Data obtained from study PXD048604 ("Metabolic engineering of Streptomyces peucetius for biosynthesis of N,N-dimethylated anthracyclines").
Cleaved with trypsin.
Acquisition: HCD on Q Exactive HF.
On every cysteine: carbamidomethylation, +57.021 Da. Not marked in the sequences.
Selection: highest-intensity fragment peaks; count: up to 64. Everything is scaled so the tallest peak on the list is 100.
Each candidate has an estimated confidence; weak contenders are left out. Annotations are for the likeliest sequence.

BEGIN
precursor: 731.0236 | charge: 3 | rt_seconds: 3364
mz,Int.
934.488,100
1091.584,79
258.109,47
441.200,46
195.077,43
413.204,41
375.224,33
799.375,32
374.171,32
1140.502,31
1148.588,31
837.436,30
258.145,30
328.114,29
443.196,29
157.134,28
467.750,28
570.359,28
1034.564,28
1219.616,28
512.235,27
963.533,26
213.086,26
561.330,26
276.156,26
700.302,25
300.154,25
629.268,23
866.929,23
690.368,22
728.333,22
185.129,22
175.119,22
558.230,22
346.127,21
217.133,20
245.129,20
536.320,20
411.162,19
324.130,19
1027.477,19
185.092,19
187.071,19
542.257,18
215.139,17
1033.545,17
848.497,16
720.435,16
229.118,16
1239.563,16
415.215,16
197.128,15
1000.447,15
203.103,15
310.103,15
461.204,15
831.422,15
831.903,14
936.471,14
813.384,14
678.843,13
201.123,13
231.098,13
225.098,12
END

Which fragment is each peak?
| m/z | ion |
|---|---|
| 157.134 | internal LA-CO |
| 185.129 | internal LA |
| 187.071 | internal AD |
| 197.128 | internal VP |
| 201.123 | internal DL-CO |
| 203.103 | a2 |
| 213.086 | b2-H2O |
| 217.133 | internal PF-CO |
| 225.098 | internal SH |
| 229.118 | internal DL |
| 231.098 | b2 |
| 245.129 | internal PF |
| 258.145 | y2-H2O |
| 276.156 | y2 |
| 300.154 | internal DLA |
| 324.130 | internal HAD |
| 328.114 | b3-H2O |
| 346.127 | b3 |
| 374.171 | internal PFE |
| 375.224 | y3 |
| 411.162 | internal SHAD |
| 441.200 | b4-H2O |
| 461.204 | internal PFES |
| 467.750 | y8++ |
| 512.235 | b5-H2O |
| 561.330 | y5 |
| 678.843 | y12++ |
| 690.368 | y6 |
| 831.422 | y15++ |
| 837.436 | y7 |
| 866.929 | y16++ |
| 934.488 | y8 |
| 1033.545 | y9 |
| 1140.502 | b11-H2O |
| 1148.588 | y10 |
| 1219.616 | y11 |
| 1239.563 | b12-H2O |

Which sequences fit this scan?
ETDLAAFSHADVPFESVVEK (99%)

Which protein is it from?
Amino acid adenylation domain-containing protein (OGH68_30815, A0ABY6IFC3), residues 3567 to 3586.